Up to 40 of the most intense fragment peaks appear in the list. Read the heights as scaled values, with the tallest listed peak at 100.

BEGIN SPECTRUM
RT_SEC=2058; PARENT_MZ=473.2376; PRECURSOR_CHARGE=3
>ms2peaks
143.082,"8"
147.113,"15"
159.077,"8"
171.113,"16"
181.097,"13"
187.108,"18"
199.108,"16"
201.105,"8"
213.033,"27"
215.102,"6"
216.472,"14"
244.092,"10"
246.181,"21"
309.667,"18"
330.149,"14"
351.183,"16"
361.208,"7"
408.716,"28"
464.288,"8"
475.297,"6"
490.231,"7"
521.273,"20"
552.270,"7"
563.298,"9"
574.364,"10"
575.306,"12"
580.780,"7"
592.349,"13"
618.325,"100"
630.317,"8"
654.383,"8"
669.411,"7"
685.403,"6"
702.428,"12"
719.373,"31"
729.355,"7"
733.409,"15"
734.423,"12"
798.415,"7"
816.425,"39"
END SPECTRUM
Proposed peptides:
1. SAVGHEYVAEVEK, probability 0.90
Modified residues: none | Calculated mass: 1416.6885 Da | Precursor error: +1.7 ppm | Backbone bonds with an ion: 5 of 12 | Species: Bos taurus | Neutral mass: 1416.691 Da | Order not fixed by the main ion series: S1-A2, H5-V8, A9-E12
Matched peaks: {"y1": 147.113, "y5": 575.306, "y11^2": 630.317, "b2": 159.077, "y10^2": 580.780, "y9^2": 552.270}
Likely co-fragmented peptide: MPTPPNYK, charge 2, m/z 474.24; its peaks: b3 330.149, y4 521.273, y5 618.325, y6 719.373, y7 816.425

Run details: The sample originates from Bos taurus. Recorded for this sample: material: hypothalamic arcuate nucleus. Cleaved with trypsin. Recorded with HCD fragmentation (instrument: Q Exactive HF).